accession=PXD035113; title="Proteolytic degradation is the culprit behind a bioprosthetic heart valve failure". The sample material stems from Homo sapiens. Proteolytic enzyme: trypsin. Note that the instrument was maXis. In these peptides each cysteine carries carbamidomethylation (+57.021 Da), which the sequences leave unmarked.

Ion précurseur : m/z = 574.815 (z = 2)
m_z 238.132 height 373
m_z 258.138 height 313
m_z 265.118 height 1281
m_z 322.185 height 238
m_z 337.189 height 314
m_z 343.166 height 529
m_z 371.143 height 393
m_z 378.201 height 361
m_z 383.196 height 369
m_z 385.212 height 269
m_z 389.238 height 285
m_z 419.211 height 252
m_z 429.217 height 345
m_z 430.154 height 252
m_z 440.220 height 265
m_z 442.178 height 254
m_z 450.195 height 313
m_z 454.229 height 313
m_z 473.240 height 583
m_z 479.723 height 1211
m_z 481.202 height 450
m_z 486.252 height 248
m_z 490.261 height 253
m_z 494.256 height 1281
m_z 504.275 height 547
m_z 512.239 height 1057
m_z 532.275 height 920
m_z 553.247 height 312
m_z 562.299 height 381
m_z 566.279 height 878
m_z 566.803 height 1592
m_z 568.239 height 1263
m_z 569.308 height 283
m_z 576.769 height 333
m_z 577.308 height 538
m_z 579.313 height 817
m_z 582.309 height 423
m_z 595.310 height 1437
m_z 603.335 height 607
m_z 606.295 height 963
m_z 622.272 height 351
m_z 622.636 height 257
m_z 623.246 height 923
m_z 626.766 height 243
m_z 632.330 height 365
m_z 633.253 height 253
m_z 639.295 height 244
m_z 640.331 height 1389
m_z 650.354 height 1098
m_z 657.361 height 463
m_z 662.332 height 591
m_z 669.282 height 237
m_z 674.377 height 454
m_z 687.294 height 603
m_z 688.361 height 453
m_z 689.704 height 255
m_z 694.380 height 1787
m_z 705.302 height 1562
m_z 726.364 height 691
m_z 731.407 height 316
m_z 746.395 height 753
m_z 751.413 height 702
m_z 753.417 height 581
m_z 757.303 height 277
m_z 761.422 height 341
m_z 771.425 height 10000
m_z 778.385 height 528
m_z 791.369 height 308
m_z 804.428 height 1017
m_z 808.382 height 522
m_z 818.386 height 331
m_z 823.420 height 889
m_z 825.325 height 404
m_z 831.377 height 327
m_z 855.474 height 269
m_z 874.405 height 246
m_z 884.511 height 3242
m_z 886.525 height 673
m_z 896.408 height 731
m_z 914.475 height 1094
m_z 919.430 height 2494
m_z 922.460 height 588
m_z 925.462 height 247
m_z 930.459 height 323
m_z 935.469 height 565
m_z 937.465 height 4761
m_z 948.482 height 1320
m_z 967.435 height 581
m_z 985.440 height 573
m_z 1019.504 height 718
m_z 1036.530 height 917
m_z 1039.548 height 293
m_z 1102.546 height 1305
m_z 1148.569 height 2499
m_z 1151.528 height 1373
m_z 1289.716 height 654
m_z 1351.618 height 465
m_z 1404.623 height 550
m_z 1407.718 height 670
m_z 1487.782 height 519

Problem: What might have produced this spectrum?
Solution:
1. TYLPAVDEKL	0.99

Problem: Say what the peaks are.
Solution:
y3: 389.238
y4: 504.275
y5: 603.335
y6: 674.377
y7: 771.425
y8: 884.511
b2: 265.118
b3: 378.201
y4-H2O: 486.252
y7-H2O: 753.417
PAVDE internal: 512.239
PAVDEK internal: 640.331

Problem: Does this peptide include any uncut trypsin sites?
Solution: Count: 1. Location: after K9.

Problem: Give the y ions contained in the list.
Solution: y3, y4, y5, y6, y7 and y8.

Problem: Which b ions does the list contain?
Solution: b2 and b3.